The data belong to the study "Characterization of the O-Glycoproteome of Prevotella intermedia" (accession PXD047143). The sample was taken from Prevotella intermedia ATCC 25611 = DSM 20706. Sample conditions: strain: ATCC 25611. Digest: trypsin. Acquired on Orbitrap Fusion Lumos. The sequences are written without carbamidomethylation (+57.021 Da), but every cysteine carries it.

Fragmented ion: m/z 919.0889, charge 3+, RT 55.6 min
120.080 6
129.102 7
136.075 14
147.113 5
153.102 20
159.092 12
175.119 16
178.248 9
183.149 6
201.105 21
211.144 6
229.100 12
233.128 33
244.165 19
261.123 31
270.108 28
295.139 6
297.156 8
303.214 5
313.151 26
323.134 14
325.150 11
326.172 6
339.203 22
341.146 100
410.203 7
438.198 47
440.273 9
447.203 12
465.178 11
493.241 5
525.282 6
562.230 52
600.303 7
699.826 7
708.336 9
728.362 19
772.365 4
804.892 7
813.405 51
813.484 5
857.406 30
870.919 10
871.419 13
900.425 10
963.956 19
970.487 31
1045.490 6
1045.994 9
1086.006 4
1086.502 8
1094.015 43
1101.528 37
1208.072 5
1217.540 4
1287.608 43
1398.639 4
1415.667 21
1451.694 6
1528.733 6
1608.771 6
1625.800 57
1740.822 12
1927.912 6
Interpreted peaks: 175.119 is y(1) | 303.214 is y(2) | 440.273 is y(3) | 600.303 is y(4) | 728.362 is y(5) | 857.406 is y(6) | 970.487 is y(7) | 1101.528 is y(8) | 1287.608 is y(9) | 1415.667 is y(10) | 708.336 is y(10)++ | 1625.800 is y(12) | 813.405 is y(12)++ | 1740.822 is y(13) | 870.919 is y(13)++ | 963.956 is y(14)++ | 1045.490 is y(15)++ | 1094.015 is y(16)++ | 1208.072 is y(18)++ | 270.108 is b(3) | 341.146 is b(4) | 438.198 is b(5) | 1398.639 is y(10)-NH3 | 699.826 is y(10)-NH3++ | 1608.771 is y(12)-NH3 | 804.892 is y(12)-NH3++ | 323.134 is b(4)-H2O | 313.151 is a(4) | 410.203 is a(5) | 183.149 is int. PL-CO | 201.105 is int. PM-CO | 211.144 is int. PL | 229.100 is int. PM | 233.128 is int. PY-CO | 261.123 is int. PY | 326.172 is int. DPL | 339.203 is int. PLQ | 447.203 is int. PYW | 465.178 is int. YWD | 525.282 is int. PLQW | 562.230 is int. PYWD | 772.365 is int. PYWDPL | 136.075 is immonium Y | 159.092 is immonium W | 871.419 is y(13)++ iso1 | 1045.994 is y(15)++ iso1
Best match: [-17.0265]-QGTAPMPYWDPLQWMIEQCHKR (99%)
Molecular formula: C124H179N33O33S3
Monoisotopic mass: 2754.2505 Da
Intensity explained: 87%
Cleavages seen: 18 of 21
Order taken from the database: Q1-T3, P11-L12